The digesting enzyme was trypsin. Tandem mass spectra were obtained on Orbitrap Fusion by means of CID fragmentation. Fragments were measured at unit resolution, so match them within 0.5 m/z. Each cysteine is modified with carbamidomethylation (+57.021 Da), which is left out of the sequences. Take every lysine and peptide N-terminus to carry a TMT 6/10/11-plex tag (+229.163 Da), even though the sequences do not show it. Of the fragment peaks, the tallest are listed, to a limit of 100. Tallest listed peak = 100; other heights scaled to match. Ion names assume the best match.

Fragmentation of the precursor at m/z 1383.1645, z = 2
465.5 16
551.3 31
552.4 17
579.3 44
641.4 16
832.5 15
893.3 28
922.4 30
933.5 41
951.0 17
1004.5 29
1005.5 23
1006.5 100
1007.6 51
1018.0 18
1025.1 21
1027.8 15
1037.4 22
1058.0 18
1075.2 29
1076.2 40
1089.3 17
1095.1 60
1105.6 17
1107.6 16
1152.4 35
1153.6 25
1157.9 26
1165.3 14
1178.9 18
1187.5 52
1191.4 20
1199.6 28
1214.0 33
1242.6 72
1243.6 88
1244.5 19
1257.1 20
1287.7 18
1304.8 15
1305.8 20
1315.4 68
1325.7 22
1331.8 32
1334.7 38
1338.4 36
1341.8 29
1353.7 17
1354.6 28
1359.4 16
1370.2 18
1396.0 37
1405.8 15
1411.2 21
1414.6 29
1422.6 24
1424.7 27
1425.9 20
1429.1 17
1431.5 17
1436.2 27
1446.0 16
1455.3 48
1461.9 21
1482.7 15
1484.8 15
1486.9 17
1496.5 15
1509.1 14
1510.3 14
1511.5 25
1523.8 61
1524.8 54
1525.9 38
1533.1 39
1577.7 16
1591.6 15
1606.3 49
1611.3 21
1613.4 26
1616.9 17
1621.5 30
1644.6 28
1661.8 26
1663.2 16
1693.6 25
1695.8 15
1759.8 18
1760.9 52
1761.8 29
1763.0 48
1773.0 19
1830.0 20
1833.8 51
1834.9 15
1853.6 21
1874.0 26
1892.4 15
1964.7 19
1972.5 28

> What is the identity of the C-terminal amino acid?
R (arginine).

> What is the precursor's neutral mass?
Using (m/z − 1.00728) × 2, the mass is 2764.314 Da.

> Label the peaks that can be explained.
1006.5 is y8, 1105.6 is y9 +V, 1242.6 is y10 +H, 1341.8 is y11 +V, 1187.5 is y20++, 579.3 is b2 +YW, 933.5 is b5 +PQE, 1004.5 is b6 +A, 1353.7 is b9 +GEY, 1424.7 is b10 +A, 1523.8 is b11 +V, 1759.8 is b13 +HV, 551.3 is a2, 1325.7 is a9, 1005.5 is b6 13C, 1007.6 is y8 13C, 1425.9 is b10 13C, 1524.8 is b11 13C

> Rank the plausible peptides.
#1 YWPQEAGEYAVHVLCNSEDIR (0.99)

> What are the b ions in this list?
b2, b5, b6, b9, b10, b11 and b13.

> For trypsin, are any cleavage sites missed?
None present.